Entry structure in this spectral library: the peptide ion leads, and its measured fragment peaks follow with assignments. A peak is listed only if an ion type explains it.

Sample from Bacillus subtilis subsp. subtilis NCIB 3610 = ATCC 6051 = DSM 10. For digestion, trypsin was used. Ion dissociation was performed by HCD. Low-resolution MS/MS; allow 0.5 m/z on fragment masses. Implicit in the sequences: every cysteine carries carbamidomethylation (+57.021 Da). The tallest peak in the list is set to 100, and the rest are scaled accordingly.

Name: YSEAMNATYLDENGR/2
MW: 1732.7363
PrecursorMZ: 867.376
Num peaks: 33
223.10 29 a2
232.14 9 y2
233.11 41 b2-H2O
251.09 34 b2
329.16 9 y3-NH3
346.17 29 y3
362.09 41 b3-H2O
380.10 25 b3
423.14 6 a4
433.14 11 b4-H2O
451.15 33 b4
452.01 5 b4 isotope
457.18 8 y4-H2O
475.15 65 y4
476.24 7 y4 isotope
573.19 6 y5-NH3
590.18 43 y5
591.25 8 y5 isotope
679.16 6 b6-NH3
703.22 53 y6
704.21 9 y6 isotope
767.21 6 b7
849.26 5 y7-NH3
967.36 96 y8
968.48 25 y8 isotope
1020.36 7 y9-H2O
1038.48 69 y9
1039.50 17 y9 isotope
1134.54 5 y10-H2O
1135.43 14 y10-NH3
1136.46 7 y10-NH3 isotope
1152.51 100 y10
1153.64 31 y10 isotope
Probability: 0.99

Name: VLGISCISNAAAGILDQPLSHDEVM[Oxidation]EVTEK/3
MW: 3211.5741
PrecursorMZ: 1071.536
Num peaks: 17
213.16 39 b2
258.15 19 y2-H2O
270.13 100 b3
276.19 9 y2
355.21 40 a4
377.16 26 y3
378.08 9 y3 isotope
383.22 14 b4
452.24 10 b5-H2O
470.19 12 b5
476.28 13 y4
605.22 11 y5
660.26 8 y11 2+
765.40 11 y13 2+
943.59 9 y16 2+
944.40 15 b9
1135.11 9 y21 2+
Probability: 0.99

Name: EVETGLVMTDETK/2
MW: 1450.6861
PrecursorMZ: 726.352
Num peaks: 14
201.02 100 a2
211.13 33 b2-H2O
229.03 60 b2
475.17 32 y4-NH3
492.24 29 y4
593.13 60 y5
611.30 29 b6-H2O
717.46 50 parent-H2O 2+
724.15 58 y6
823.30 76 y7
936.36 50 y8
960.45 61 b9
993.26 52 y9
994.45 32 y9 isotope
Probability: 0.99

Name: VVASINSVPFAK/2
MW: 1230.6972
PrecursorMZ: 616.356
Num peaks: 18
201.11 13 y2-NH3
218.15 15 y2
270.20 15 b3
339.20 16 b4-H2O
357.18 16 b4
365.08 7 y3
444.22 7 y4-H2O
452.29 7 b5-H2O
462.17 100 y4
463.15 23 y4 isotope
517.17 32 y10 2+
648.33 13 y6
762.28 35 y7
763.32 9 y7 isotope
962.51 15 y9
963.49 7 y9 isotope
1033.46 41 y10
1034.47 19 y10 isotope
Probability: 0.99